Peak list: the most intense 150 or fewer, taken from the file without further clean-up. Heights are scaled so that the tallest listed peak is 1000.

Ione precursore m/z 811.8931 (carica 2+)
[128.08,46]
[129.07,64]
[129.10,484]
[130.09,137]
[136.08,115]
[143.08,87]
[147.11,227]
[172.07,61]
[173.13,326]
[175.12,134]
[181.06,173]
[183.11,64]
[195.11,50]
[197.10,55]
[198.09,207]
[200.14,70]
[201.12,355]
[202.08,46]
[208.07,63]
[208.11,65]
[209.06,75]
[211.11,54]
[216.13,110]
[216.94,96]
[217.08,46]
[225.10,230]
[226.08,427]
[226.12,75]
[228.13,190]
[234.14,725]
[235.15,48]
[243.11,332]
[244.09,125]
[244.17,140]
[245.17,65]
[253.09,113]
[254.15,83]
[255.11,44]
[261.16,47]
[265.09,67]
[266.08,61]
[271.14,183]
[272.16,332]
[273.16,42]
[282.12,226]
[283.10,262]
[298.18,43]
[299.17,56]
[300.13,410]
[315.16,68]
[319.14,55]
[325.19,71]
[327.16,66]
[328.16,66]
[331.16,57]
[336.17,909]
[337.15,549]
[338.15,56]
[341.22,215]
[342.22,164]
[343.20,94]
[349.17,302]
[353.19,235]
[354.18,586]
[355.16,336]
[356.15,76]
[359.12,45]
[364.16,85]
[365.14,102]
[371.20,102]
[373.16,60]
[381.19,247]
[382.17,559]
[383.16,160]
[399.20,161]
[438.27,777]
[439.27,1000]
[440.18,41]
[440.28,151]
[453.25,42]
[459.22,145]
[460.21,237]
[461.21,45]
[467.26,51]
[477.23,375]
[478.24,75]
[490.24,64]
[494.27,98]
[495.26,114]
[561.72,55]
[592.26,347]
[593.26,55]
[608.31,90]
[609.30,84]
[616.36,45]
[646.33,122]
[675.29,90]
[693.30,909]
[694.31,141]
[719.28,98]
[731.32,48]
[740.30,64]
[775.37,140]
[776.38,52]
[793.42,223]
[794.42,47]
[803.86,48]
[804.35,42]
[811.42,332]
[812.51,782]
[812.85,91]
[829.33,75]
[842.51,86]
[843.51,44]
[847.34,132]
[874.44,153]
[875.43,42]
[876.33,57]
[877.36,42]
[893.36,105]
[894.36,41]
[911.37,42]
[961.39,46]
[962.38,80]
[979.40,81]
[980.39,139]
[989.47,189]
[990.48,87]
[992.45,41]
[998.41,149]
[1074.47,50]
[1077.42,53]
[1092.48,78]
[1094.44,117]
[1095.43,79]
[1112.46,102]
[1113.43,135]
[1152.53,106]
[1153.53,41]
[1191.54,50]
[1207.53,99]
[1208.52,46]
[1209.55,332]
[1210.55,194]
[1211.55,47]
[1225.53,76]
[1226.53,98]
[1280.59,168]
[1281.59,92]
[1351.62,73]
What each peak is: 201.12 b_2, 1209.55 y_10, 272.16 b_3, 173.13 a_2, 1210.55 y_10 M+1, 989.47 y_8, 1280.59 y_11, 874.44 y_7, 244.17 a_3, 775.37 y_6, 175.12 y_1, 646.33 y_5, 136.08 immonium Y, 1152.53 y_9, 343.20 b_4, 1281.59 y_11 M+1, 254.15 b_3-H2O, 1351.62 y_12, 325.19 b_4-H2O, 490.24 y_4, 183.11 b_2-H2O, 776.38 y_6 M+1, 1191.54 y_10-H2O, 1211.55 y_10 M+2, 453.25 b_6-H2O, 875.43 y_7 M+1, 273.16 b_3 M+1, 1153.53 y_9 M+1
Ranking: {"SLAAAGYDVEK[Formyl]NNSR": "90%"}
Mods: formylation on K11 | Chemical formula: C67H107N21O26 | Monoisotopic mass: 1621.7696 Da | Explained intensity: 15% | Backbone bonds with an ion: 11 of 14 | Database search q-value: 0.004 | From protein: Histone H1.1 (H1-1, P43275) | Position in protein: 67-81 | Protein's organism: Mus musculus | Observed mass: 1621.772 Da

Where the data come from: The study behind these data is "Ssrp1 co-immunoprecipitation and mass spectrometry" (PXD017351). The sample was prepared from Mus musculus. Recorded for this sample: strain: E14 embryonic stem cells; material: cells; treatment: control: 3HA tag only (empty pCAG-3HA); extract: anti-HA immunoprecipitation. The sample was digested using trypsin. The instrument was Q Exactive, and the fragmentation method was HCD.